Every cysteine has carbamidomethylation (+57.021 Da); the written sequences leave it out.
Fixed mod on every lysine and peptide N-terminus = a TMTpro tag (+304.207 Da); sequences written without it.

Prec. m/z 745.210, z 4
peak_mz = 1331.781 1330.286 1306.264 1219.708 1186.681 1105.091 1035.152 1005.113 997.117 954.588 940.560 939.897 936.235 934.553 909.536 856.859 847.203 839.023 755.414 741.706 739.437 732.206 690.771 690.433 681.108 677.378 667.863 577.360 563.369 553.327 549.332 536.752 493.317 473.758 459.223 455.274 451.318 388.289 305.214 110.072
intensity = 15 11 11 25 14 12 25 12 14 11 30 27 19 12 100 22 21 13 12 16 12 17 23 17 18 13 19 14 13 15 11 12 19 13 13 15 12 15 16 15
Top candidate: TFKPAIQELKPPTYK - 90%
Mods: only the fixed ones | Elemental formula: C116[13C]28H233N23[15N]8O34 | Theoretical neutral mass: 2976.8158 Da | Intensity explained: 39% | Source protein: Small ribosomal subunit protein mS22 (MRPS22, P82650) | Organism: Homo sapiens | Observed mass: 2976.811 Da | Residues whose order the peaks leave open: T1-F2, P4-A5, I6-K10, P11-Y14
Ions assigned:
y5	909.536
b10++	1035.152
b10+++ iso1	690.771
b3++	493.317
b10+++	690.433
intact tag	305.214
y5++	455.274
b2	553.327
y12++	997.117
b5++	577.360
internal-PPTY	459.223
y1	451.318

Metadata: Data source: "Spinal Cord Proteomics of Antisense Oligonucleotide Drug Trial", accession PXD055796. Origin (species): Homo sapiens. Experimental condition: run type: fraction series; material: spinal cord tissue; extract: high-pH reversed-phase peptide fraction; fraction: 49. Proteolysis: trypsin. The fragmentation method was HCD, and the measurements were made on Orbitrap Astral.